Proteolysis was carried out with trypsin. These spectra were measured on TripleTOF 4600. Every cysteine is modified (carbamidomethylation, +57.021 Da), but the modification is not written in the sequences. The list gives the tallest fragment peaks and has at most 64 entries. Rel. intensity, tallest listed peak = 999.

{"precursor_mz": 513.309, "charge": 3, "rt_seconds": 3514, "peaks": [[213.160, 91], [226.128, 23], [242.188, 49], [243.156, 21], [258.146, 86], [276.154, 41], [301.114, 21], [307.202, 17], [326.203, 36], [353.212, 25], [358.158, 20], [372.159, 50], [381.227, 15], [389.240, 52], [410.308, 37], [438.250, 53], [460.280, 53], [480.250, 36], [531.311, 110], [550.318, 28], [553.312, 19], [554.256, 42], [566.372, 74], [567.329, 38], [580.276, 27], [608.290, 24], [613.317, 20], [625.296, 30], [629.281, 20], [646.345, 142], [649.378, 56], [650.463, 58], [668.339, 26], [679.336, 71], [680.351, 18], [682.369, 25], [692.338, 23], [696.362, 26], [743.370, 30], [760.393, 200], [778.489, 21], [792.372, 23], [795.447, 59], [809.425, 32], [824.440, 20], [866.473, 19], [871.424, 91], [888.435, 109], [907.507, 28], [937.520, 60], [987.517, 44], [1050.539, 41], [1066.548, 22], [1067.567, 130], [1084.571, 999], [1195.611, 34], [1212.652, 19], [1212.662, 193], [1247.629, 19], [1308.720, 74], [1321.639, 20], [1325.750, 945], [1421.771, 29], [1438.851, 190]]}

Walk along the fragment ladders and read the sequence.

Taking the precursor at m/z 513.309 with its charge of 3+, we get a neutral mass of 1536.905 Da.

The y ladder begins at 19.018 (water plus a proton) and is read from the C-terminus:
y2 276.154: +257.136 = a gap that may be A + W, or E + K, or R + T (this step gives no order)
y3 389.240: +113.086 = L/I
y4 460.280: +71.040 = A
y5 531.311: +71.031 = A
y6 646.345: +115.034 = D
y7 760.393: +114.048 = N
y8 888.435: +128.042 = Q
y9 987.517: +99.082 = V
y10 1084.571: +97.054 = P
y11 1212.662: +128.091 = K
y12 1325.750: +113.088 = L/I
y13 1438.851: +113.101 = L/I
Remaining mass between the last y ion and MH+: 99.06 = V

b series, reading in from the N-terminus, initial value a proton (1.007):
b2 213.160: +212.153 = a gap that may be L/I + V (this step gives no order)
b ion 650.463: +437.303 = an unread stretch

Partial sequence: VLLKPVQNDAAL<257.136>. L stands for leucine or isoleucine, which have the same mass.

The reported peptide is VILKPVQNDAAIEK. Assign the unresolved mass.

Gap 257.136 -> EK (257.138)
Whole peptide: calculated 1536.888 Da, measured 1536.905.

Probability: 0.99
Annotation: 1084.571 (y10); 1325.750 (y12); 760.393 (y7); 1212.662 (y11); 1438.851 (y13); 646.345 (y6); 531.311 (y5); 888.435 (y8); 213.160 (b2); 871.424 (y8-NH3); 258.146 (y2-H2O); 1308.720 (y12-NH3); 650.463 (b6); 460.280 (y4); 389.240 (y3); 242.188 (int LK); 987.517 (y9); 554.256 (int PVQND); 276.154 (y2); 743.370 (y7-NH3); 625.296 (int PVQNDA); 1066.548 (y10-H2O); 301.114 (int NDA)